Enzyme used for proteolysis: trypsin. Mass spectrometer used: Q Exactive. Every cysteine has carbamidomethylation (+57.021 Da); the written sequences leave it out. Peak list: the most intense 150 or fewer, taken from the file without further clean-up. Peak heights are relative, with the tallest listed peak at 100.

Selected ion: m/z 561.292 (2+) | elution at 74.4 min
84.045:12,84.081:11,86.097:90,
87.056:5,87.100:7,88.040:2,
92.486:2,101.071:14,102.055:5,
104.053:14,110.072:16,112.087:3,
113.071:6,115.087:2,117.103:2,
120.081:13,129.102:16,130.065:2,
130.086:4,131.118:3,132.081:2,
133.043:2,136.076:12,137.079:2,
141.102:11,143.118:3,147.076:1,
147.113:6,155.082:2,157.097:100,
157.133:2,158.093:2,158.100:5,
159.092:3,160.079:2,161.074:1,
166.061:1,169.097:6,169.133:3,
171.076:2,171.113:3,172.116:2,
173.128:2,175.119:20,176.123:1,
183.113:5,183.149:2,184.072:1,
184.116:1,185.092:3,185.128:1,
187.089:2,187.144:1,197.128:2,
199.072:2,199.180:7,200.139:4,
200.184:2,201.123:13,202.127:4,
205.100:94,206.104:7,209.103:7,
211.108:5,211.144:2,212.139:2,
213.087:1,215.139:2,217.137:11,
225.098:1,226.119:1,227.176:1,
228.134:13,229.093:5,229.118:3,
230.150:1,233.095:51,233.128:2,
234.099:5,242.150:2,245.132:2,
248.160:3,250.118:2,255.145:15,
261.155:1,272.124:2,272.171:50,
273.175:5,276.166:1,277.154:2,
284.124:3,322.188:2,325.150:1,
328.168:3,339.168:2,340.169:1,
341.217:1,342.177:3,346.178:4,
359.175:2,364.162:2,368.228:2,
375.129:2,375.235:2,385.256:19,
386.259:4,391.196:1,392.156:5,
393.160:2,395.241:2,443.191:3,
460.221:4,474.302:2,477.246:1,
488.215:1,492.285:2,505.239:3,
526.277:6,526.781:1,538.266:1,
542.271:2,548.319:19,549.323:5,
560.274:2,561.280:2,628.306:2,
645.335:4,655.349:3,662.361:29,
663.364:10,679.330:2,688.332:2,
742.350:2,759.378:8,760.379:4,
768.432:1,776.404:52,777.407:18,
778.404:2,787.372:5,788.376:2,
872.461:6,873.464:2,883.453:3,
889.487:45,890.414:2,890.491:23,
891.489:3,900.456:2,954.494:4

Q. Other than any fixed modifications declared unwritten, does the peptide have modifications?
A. No reportable modification.

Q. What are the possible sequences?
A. TMLNNYLPR
How sure: 99%

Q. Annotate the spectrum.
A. 86.097 -> imm L/I; 87.056 -> imm N; 87.100 -> imm L/I iso1; 104.053 -> imm M; 112.087 -> imm R-NH3; 136.076 -> imm Y; 137.079 -> imm Y iso1; 158.093 -> y1-NH3; 175.119 -> y1; 176.123 -> y1 iso1; 183.149 -> int LP-CO; 200.139 -> int LN-CO; 205.100 -> a2; 206.104 -> a2 iso1; 211.144 -> int LP; 217.137 -> int ML-CO; 228.134 -> int LN; 229.093 -> int NN; 233.095 -> b2; 234.099 -> b2 iso1; 245.132 -> int ML; 255.145 -> y2-NH3; 272.171 -> y2; 273.175 -> y2 iso1; 277.154 -> int YL; 328.168 -> b3-H2O; 342.177 -> int LNN; 346.178 -> b3; 359.175 -> int MLN; 368.228 -> y3-NH3; 385.256 -> y3; 386.259 -> y3 iso1; 391.196 -> int NYL; 392.156 -> int NNY; 393.160 -> int NNY iso1; 443.191 -> b4-NH3; 460.221 -> b4; 505.239 -> int LNNY; 548.319 -> y4; 549.323 -> y4 iso1; 645.335 -> y5-NH3; 662.361 -> y5; 663.364 -> y5 iso1; 759.378 -> y6-NH3; 760.379 -> y6-NH3 iso1; 776.404 -> y6; 777.407 -> y6 iso1; 778.404 -> y6 iso2; 872.461 -> y7-NH3; 873.464 -> y7-NH3 iso1; 889.487 -> y7; 890.491 -> y7 iso1; 891.489 -> y7 iso2
Likely interfering peptide: APADLYLMTK/2 at m/z 561.80, with 147.113 -> y1; 169.097 -> b2; 248.160 -> y2; 492.285 -> y4; 655.349 -> y5; 768.432 -> y6; 883.453 -> y7; 954.494 -> y8